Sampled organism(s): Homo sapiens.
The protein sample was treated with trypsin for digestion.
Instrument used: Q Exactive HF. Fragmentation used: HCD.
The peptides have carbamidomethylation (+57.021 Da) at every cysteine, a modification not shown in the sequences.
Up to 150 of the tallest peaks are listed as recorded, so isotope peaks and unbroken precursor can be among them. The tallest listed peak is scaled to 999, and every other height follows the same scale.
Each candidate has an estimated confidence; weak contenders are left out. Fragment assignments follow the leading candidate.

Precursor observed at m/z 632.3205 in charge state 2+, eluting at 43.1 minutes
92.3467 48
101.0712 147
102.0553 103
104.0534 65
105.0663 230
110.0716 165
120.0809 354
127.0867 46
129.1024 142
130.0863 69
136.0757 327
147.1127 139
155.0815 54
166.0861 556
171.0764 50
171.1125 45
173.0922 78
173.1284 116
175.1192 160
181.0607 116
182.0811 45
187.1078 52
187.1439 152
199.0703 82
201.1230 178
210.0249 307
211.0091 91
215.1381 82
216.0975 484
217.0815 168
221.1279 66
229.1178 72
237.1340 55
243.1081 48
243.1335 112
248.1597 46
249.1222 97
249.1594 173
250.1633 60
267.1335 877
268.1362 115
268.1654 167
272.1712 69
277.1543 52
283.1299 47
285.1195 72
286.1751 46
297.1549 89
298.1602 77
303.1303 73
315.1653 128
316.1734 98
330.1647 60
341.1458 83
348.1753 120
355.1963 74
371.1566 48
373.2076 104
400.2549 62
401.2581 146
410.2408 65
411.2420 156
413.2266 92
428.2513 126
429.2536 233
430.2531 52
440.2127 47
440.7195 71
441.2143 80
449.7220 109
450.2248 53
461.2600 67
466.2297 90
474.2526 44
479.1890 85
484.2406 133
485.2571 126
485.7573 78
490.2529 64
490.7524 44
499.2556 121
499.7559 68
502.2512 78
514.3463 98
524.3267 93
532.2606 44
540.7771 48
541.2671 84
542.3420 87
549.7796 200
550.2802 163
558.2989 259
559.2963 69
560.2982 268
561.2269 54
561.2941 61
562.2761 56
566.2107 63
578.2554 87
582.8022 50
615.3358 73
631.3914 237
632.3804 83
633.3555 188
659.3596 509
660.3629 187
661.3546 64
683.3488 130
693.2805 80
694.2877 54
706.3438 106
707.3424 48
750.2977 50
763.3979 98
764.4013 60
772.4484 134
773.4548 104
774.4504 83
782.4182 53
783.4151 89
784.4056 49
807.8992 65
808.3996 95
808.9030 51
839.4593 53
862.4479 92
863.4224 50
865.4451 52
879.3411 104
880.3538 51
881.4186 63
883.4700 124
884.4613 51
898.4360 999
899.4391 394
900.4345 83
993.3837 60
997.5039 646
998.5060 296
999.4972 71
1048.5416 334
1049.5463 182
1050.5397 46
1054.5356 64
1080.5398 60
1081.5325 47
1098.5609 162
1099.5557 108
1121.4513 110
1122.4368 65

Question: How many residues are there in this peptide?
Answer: It contains 12 residues.

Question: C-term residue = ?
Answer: F, phenylalanine.

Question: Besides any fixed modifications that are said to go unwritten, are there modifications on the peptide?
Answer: Nope.

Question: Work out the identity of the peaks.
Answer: 101.0712: imm. Q, 120.0809: imm. F, 127.0867: internal PG-CO, 155.0815: internal PG, 166.0861: y1, 173.1284: internal VT-CO, 187.1078: internal SV, 199.0703: b2-NH3, 201.1230: internal VT, 216.0975: b2, 249.1222: y2-H2O, 267.1335: y2, 268.1362: y2 M+1, 285.1195: b3-H2O, 297.1549: internal QSV-H2O, 303.1303: b3, 315.1653: internal QSV, 341.1458: internal PGAD, 348.1753: b7-NH3²⁺, 440.2127: internal PGADV, 440.7195: b9-H2O²⁺, 449.7220: b9²⁺, 450.2248: b9²⁺ M+1, 490.2529: b10-H2O²⁺, 490.7524: b10-H2O²⁺ M+1, 499.2556: b10²⁺, 499.7559: b10²⁺ M+1, 540.7771: b11-H2O²⁺, 541.2671: b5-NH3, 549.7796: b11²⁺, 550.2802: b11²⁺ M+1, 558.2989: b5, 706.3438: y7, 707.3424: y7 M+1, 783.4151: b8, 862.4479: y8, 881.4186: b9-NH3, 898.4360: b9, 899.4391: b9 M+1, 900.4345: b9 M+2, 997.5039: b10, 998.5060: b10 M+1, 1048.5416: y10, 1049.5463: y10 M+1, 1080.5398: b11-H2O, 1098.5609: b11, 1099.5557: b11 M+1

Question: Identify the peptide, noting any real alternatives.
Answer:
#1 SQSVRPGADVTF [99%]

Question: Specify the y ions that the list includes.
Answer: y1, y2, y7, y8 and y10.